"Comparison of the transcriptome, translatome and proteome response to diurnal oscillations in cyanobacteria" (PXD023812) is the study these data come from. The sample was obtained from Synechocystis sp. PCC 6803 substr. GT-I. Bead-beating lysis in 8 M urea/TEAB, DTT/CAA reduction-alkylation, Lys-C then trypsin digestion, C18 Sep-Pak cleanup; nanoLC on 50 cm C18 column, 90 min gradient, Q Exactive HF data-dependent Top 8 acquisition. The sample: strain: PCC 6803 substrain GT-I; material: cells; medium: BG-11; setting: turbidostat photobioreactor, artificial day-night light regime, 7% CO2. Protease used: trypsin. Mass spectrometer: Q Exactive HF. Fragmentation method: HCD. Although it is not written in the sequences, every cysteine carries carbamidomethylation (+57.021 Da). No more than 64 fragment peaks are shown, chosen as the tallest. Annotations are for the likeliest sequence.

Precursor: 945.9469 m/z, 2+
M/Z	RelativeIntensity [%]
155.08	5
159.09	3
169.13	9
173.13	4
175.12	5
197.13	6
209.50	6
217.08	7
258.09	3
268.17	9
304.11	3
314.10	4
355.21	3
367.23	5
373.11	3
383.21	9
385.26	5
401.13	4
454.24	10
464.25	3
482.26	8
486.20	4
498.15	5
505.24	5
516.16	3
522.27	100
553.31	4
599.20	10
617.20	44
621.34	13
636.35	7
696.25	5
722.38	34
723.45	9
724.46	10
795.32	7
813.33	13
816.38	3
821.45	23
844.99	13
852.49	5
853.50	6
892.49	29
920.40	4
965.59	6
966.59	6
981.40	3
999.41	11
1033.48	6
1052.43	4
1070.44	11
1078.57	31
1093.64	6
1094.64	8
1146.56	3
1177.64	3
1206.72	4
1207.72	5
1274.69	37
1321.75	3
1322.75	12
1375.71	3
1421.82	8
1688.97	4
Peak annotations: W immonium at 159.09; PV-CO internal at 169.13; y1 at 175.12; PV internal at 197.13; DT internal at 217.08; SDT internal at 304.11; b3 at 314.10; PVW internal at 383.21; b4 at 401.13; PVWA internal at 454.24; b5-H2O at 498.15; y4-NH3 at 505.24; b5 at 516.16; y4 at 522.27; PVWAV internal at 553.31; b6-H2O at 599.20; b6 at 617.20; y5 at 621.34; b7-H2O at 696.25; y6 at 722.38; b8-H2O at 795.32; b8 at 813.33; y7 at 821.45; y8 at 892.49; b9-H2O at 981.40; b9 at 999.41; b10-H2O at 1052.43; b10 at 1070.44; y9 at 1078.57; y10 at 1177.64; y11 at 1274.69
ID: (-17.03)-QSDSDTPVWAVTVPSYR
Match probability: 0.99
Molecular formula: C84H123N21O29
Calculated mass: 1889.8796 Da
Precursor mass error: -0.2 ppm
Matched intensity: 71%
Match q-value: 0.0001
Protein match: Phenylalanine--tRNA ligase beta subunit (pheT, P74296)
Protein positions: 454-470
Neutral mass: 1889.879 Da
Order not fixed by the main ion series: Q1-D3, P14-Y16
Probably mixed in: TVPGIVDLQLEPQLPIR (2+, m/z 944.55): y3 at 385.26; y6 at 723.45; y7 at 852.49; y9 at 1093.64; y10 at 1206.72; y11 at 1321.75